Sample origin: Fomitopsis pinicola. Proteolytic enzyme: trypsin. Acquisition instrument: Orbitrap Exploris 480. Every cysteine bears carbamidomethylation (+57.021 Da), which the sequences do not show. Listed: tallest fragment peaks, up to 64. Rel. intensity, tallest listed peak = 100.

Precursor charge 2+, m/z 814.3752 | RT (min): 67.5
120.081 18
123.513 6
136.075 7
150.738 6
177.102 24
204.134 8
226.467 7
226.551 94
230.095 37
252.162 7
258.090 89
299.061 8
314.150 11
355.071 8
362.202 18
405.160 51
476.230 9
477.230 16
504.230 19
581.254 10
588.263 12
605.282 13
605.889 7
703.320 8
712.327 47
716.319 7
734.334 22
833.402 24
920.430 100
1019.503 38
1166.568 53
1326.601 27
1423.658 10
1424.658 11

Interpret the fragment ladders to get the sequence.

Precursor m/z = 814.3752, charge = 2+, neutral mass = 1626.736 Da.

Take water plus a proton (19.018) as the start and read the y series from the C-terminus:
y2 204.134: +185.116 = a gap that fits G + K (order open)
y4 362.202: +158.068 = a gap that fits A + S, or G + T (order open)
y5 477.230: +115.028 = D
y6 605.282: +128.052 = Q
y7 734.334: +129.052 = E
y8 833.402: +99.068 = V
y9 920.430: +87.028 = S
y10 1019.503: +99.073 = V
y11 1166.568: +147.065 = F
y12 1326.601: +160.033 = C(+57.02)
y13 1423.658: +97.057 = P
How far from the last y ion to MH+? 204.09 = a gap that fits F + G (order open)

These singly charged ions give only part of the sequence: {204.09}PCFVSVEQD{158.068}{185.116}.

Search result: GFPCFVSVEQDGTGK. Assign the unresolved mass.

204.09: GF, 204.090 by calculation
158.068: GT, 158.069 by calculation
185.116: GK, 185.116 by calculation
The peptide's calculated mass is 1626.735 Da.

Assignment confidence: 0.99
Interpreted peaks: immonium F 120.08; a2 177.10; y2 204.13; PC-CO internal 230.10; PC internal 258.09; y4 362.20; FPC internal 405.16; y5 477.23; PCFV internal 504.23; y6-NH3 588.26; y6 605.28; y13-H2O++ 703.32; y13++ 712.33; y7-H2O 716.32; y7 734.33; y8 833.40; y9 920.43; y10 1019.50; y11 1166.57; y12 1326.60; y13 1423.66; y13 iso1 1424.66